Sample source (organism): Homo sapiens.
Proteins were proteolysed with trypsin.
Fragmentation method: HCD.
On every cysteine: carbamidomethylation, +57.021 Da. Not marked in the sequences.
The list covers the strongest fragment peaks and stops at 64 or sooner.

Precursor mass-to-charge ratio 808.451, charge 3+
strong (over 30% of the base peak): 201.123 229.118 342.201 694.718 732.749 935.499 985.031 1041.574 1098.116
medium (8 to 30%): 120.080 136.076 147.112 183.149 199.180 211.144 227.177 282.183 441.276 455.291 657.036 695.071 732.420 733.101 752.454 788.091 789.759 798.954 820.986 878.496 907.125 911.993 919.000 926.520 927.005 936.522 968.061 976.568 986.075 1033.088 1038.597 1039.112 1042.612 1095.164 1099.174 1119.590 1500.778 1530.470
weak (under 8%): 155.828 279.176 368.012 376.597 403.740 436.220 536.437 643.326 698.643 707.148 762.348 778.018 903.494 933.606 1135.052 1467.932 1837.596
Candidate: DILLVNDHLLNFVRERTLDK
Probability: 0.90
Modified residues: none; Elemental formula: C108H179N31O32; Calculated mass: 2422.3332 Da; Share of listed intensity explained: 50%; Bond coverage: 5 of 19; Protein match: Sister chromatid cohesion protein PDS5 homolog B (PDS5B, Q9NTI5); Protein's organism: Homo sapiens; Neutral mass: 2422.331 Da; Residues the ladder does not order: D1-I2, N6-D19
Identified fragments:
| m/z | ion |
|---|---|
| 985.031 | y16 2+ |
| 1041.574 | y17 2+ |
| 229.118 | b2 |
| 201.123 | a2 |
| 935.499 | y15 2+ |
| 342.201 | b3 |
| 1098.116 | y18 2+ |
| 694.718 | y17 3+ |
| 147.112 | y1 |
| 199.180 | internal IL-CO |
| 227.177 | internal IL |
| 120.080 | F immonium |